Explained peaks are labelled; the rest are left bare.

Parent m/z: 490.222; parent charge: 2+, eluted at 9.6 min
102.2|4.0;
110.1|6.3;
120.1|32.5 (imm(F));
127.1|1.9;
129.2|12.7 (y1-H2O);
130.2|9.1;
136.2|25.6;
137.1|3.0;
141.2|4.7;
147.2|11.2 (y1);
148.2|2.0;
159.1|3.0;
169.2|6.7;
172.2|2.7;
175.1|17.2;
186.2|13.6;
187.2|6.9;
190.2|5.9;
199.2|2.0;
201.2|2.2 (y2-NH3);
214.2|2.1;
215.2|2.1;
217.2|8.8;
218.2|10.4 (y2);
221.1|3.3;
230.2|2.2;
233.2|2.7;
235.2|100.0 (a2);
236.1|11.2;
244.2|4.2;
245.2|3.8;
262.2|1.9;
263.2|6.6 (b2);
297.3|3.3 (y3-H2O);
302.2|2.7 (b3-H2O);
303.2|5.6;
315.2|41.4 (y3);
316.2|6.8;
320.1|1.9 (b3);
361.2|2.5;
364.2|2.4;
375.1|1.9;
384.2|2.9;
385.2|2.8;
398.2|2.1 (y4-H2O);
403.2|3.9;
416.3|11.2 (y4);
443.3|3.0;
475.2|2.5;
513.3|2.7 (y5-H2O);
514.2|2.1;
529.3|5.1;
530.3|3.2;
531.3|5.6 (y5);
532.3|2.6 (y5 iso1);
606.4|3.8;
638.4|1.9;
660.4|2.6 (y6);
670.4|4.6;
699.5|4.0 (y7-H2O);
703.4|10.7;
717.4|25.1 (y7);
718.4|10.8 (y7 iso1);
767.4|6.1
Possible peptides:
* DFGEDTPAK [confident]
Molecular formula: C42H62N10O17; Calculated monoisotopic mass: 978.4294 Da; Protein: 40S ribosomal protein S12 (LOC552266, A0A7M7GNL4); Order not fixed by the main ion series: D1-F2

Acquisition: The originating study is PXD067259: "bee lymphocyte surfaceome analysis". The sample comes from Apis mellifera. Peptides were produced with trypsin as the protease. Fragmentation by HCD; spectra measured on Orbitrap Exploris 240. Fragment m/z values are accurate only to about 0.5.